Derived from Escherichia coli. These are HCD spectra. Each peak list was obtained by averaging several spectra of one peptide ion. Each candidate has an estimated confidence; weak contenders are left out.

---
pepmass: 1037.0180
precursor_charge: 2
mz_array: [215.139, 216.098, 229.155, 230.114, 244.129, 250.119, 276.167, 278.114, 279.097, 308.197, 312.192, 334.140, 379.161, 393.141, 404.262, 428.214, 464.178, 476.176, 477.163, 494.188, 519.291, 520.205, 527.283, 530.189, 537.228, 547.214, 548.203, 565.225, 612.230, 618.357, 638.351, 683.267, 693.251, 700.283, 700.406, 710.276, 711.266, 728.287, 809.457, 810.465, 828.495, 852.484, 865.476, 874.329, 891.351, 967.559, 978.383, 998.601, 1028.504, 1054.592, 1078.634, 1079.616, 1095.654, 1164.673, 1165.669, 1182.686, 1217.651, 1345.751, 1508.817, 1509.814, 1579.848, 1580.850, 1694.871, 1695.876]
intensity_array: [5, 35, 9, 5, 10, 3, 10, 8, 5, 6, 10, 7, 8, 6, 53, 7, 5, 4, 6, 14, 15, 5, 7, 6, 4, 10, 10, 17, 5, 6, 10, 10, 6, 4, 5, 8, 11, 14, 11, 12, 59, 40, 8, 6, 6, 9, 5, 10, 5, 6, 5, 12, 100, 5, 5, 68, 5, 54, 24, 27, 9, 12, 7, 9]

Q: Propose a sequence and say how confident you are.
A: TNYDAYYSPGLPLVDTRK, probability 99%

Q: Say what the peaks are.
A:
- 1095.654: y10
- 1182.686: y11
- 828.495: y7
- 1345.751: y12
- 404.262: y3
- 216.098: b2
- 1509.814: y13 isotope
- 1508.817: y13
- 565.225: b5
- 519.291: y4
- 728.287: b6
- 494.188: b4
- 1580.850: y14 isotope
- 711.266: b6-NH3
- 998.601: y9
- 548.203: b5-NH3
- 547.214: b5-H2O
- 1695.876: y15 isotope
- 1579.848: y14
- 379.161: b3
- 278.114: internal NY
- 710.276: b6-H2O
- 1694.871: y15
- 477.163: b4-NH3
- 891.351: b7
- 393.141: internal NYD
- 618.357: y5
- 874.329: b7-NH3
- 464.178: internal NYDA
- 978.383: b8
- 1078.634: y10-NH3
- 1165.669: y11-NH3
- 1028.504: prec-NH3++
- 1164.673: y11-H2O
- 279.097: internal YD
- 537.228: a5
- 476.176: b4-H2O
- 250.119: internal NY-CO